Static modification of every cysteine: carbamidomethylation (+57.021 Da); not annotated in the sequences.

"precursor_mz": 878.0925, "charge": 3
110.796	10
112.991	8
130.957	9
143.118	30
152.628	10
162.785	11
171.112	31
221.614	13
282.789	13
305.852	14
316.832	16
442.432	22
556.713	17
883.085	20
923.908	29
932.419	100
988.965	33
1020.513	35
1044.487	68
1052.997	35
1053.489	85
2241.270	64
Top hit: AVENIQINEEDNEISMLQEKER with an M+1 precursor [low]
Peaks accounted for: 143.118 a2, 171.112 b2, 923.908 y15-17^2, 932.419 y15^2, 988.965 y16^2, 1020.513 y8, 1044.487 y17-17^2, 1052.997 y17^2, 1053.489 y17^2 isotope

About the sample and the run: The sample originates from Homo sapiens. Digestion of the proteins employed trypsin. Precursor fragmentation: HCD.